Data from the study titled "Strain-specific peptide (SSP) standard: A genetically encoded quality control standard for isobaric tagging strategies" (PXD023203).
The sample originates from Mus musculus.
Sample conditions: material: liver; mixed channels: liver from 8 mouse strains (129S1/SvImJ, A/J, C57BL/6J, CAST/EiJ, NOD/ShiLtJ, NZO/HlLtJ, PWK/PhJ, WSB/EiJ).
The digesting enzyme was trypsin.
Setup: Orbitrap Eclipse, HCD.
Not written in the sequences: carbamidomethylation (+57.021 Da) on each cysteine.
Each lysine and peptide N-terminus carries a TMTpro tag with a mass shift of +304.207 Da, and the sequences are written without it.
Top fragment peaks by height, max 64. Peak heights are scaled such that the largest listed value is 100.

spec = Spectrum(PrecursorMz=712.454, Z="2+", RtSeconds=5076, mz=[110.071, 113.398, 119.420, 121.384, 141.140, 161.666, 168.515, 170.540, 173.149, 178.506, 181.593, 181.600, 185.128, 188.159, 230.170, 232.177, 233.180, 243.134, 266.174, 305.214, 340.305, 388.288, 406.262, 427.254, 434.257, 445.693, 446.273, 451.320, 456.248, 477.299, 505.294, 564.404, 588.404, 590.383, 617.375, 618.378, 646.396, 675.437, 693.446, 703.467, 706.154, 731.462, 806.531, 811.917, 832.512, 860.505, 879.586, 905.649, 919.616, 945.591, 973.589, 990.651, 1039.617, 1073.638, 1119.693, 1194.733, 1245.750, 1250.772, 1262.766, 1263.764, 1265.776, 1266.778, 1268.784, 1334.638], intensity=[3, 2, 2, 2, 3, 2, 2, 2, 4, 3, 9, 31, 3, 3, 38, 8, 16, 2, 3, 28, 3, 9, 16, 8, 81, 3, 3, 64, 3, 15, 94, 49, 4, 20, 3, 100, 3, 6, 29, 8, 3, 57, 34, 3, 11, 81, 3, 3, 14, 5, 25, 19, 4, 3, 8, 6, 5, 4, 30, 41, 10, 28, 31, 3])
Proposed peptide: EALLELK
Certainty: very strong, 98%
Modifications: only the fixed ones; Chemical formula: C53[13C]14H116N10[15N]4O18; Intensity explained: 69%; Cleavages seen: 6 of 6; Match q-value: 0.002
Fragment annotation:
- 185.13: int. AL
- 243.13: int. LE
- 305.21: intact tag
- 406.26: a1
- 427.25: int. ALLE
- 434.26: b1
- 451.32: y1
- 477.30: a2
- 505.29: b2
- 564.40: y2
- 590.38: a3
- 618.38: b3
- 675.44: y3-H2O
- 693.45: y3
- 703.47: a4
- 731.46: b4
- 806.53: y4
- 832.51: a5
- 860.51: b5
- 919.62: y5
- 945.59: a6
- 973.59: b6
- 990.65: y6